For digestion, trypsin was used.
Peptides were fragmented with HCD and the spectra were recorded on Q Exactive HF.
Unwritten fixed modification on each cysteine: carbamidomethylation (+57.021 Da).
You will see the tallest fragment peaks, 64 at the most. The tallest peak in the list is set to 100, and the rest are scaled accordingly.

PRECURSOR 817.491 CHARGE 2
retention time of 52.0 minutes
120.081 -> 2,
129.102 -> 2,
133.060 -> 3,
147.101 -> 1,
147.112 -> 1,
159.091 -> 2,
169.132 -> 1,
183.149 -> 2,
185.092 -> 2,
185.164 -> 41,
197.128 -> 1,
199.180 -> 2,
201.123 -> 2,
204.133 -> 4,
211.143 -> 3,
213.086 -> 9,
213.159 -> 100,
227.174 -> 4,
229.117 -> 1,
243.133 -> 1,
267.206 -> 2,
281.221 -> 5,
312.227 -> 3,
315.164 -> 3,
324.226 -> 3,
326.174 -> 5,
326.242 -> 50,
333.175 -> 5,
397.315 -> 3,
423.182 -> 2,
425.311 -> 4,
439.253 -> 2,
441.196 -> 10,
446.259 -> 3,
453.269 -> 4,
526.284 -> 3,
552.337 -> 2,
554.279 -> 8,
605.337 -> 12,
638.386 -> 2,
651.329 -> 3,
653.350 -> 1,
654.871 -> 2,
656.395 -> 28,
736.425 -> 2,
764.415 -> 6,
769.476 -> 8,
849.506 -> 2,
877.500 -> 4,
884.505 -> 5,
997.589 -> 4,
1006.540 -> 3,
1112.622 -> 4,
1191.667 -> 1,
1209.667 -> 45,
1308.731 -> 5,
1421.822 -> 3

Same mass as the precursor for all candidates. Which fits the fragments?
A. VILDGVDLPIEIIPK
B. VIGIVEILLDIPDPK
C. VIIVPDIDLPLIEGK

The answer is C. Matching b and y ions: 6 for A, 3 for B and 17 for C.

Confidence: almost certain
Labelled peaks: b2 = 213.159, b3 = 326.242, y11 = 1209.667, a2 = 185.164, y6 = 656.395, y11^2 = 605.337, internal PDID = 441.196, internal PD = 213.086, y7 = 769.476, internal PDIDL = 554.279, y8 = 884.505, y3 = 333.175, y12 = 1308.731, y2 = 204.133, b4 = 425.311, y9 = 997.589, y10 = 1112.622, internal PLIE = 453.269, internal II = 227.174, a4 = 397.315, internal LP = 211.143, y13 = 1421.822, y3-H2O = 315.164, y4 = 446.259, internal PDIDLP = 651.329, internal LPL = 324.226, y1-H2O = 129.102, internal PD-CO = 185.092, y12^2 = 654.871, internal DI-CO = 201.123, internal II-CO = 199.180, y6-H2O = 638.386, internal IDLP = 439.253, internal LP-CO = 183.149, internal DI = 229.117, y1 = 147.112, y11-H2O = 1191.667, internal VP-CO = 169.132, internal IE = 243.133, internal VP = 197.128